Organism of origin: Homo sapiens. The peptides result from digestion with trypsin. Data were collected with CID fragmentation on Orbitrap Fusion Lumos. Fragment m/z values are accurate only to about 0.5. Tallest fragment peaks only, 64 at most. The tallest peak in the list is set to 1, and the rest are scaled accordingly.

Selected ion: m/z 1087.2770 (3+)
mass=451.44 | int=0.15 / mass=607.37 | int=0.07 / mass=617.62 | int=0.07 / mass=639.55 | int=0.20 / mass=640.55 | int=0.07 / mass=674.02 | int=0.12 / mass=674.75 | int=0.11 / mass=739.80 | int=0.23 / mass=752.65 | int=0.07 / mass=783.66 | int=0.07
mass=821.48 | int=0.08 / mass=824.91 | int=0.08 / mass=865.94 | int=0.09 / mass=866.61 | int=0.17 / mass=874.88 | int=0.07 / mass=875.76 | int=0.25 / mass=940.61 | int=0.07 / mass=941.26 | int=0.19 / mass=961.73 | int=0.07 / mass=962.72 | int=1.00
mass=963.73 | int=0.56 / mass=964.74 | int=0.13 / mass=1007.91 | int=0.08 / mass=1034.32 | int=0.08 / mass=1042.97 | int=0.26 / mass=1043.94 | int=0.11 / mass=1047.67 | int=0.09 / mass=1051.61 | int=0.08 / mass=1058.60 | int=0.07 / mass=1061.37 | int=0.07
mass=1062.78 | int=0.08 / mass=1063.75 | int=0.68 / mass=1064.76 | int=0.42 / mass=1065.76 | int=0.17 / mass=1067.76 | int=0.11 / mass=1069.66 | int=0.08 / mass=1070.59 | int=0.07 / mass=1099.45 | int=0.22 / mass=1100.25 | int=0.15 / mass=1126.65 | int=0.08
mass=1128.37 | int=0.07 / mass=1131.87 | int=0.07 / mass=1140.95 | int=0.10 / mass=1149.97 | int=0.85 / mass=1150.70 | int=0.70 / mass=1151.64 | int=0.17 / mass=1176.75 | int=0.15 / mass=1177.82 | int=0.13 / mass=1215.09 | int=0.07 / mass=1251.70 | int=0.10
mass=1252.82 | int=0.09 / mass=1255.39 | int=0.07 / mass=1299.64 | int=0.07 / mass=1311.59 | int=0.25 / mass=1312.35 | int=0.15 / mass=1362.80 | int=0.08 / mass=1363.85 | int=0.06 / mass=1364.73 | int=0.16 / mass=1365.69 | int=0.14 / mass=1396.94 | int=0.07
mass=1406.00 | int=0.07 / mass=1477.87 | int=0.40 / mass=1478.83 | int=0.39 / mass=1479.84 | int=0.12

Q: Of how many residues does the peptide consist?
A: Residue count: 24.

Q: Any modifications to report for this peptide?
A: Yes (a TMTpro tag on the N-terminus and a TMTpro tag on K24).

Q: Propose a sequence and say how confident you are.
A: [+304.2071]-QNTQQFVTLISTTMDAITPLISTK[+304.2071] (confidence 0.99)

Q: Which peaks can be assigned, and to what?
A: 451.44 [y1], 639.55 [y3], 640.55 [y3 13C], 752.65 [y4], 962.72 [y6], 963.73 [y6 13C], 1042.97 [b16^2], 1051.61 [b6], 1063.75 [y7], 1064.76 [y7 13C], 1099.45 [b17^2], 1140.95 [b18-H2O^2], 1149.97 [b18^2], 1150.70 [b7], 1151.64 [b7 13C], 1176.75 [y8], 1177.82 [y8 13C], 1251.70 [b8], 1252.82 [b8 13C], 1311.59 [b21^2], 1362.80 [y10], 1363.85 [y10 13C], 1364.73 [b9], 1365.69 [b9 13C], 1477.87 [b10], 1478.83 [b10 13C]

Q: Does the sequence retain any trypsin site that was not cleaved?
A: No, none.

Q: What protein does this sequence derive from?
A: Exportin-6 (XPO6, Q96QU8), residues 645 to 668.

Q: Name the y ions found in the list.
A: y1, y3, y4, y6, y7, y8 and y10.